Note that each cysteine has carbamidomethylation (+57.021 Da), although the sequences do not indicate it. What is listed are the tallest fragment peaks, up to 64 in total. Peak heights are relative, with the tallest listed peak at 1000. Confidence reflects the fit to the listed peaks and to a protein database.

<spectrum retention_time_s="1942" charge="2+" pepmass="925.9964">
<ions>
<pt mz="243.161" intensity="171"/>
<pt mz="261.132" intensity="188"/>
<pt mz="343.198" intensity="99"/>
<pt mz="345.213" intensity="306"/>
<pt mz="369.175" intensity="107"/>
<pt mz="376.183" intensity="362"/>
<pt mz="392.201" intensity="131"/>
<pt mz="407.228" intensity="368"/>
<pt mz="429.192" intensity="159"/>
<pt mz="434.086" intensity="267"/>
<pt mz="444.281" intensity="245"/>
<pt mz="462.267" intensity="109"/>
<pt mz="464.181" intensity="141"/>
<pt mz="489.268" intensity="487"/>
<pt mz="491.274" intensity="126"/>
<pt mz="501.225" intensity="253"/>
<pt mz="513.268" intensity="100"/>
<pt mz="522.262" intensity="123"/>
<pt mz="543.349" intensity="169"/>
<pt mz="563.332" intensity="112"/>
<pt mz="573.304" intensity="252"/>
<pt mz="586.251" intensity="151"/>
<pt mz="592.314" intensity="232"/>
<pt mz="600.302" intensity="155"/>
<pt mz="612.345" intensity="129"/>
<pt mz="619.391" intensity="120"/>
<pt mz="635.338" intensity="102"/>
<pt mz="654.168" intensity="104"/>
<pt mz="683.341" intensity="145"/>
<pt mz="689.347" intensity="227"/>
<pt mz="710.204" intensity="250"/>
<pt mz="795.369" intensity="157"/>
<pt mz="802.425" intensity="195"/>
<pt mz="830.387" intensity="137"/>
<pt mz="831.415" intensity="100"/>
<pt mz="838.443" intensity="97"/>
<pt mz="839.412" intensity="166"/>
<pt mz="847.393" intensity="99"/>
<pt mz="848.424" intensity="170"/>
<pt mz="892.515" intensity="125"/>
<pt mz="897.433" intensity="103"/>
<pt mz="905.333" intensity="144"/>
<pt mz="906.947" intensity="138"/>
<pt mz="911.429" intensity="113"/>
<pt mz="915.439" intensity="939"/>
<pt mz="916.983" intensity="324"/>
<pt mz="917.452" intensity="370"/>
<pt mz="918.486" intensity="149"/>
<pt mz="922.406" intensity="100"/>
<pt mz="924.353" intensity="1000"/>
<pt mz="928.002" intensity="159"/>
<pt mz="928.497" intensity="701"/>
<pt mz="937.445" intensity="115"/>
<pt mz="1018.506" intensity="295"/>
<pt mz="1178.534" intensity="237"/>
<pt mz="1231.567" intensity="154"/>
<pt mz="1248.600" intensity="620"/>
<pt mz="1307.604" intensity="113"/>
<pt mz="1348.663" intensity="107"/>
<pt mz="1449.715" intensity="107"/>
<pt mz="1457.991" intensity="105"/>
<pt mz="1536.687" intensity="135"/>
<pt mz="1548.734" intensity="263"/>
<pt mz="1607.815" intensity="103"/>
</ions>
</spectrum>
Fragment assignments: 345.213 y3, 444.281 y4, 543.349 y5, 892.515 y8, 343.198 b3, 831.415 b8, 1607.815 b15, 916.983 p-H2O++
Proposed peptide: KDVSSNTVQTFTVVTPK (prob. 0.90)
Elemental formula: C81H135N21O28
Theoretical neutral mass: 1849.9785 Da
Precursor mass error: -0.2 ppm
Intensity explained: 11%
Backbone bonds with an ion: 7 of 16
Stretches of unproven order: K1-V3, S4-V8, T10-T12, P16-K17

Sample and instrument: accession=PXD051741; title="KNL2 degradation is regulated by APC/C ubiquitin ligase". Sample from Arabidopsis thaliana. Experimental condition: extract: IgG bead affinity purification, in-gel tryptic digest. Proteins were digested with trypsin. MS used: maXis.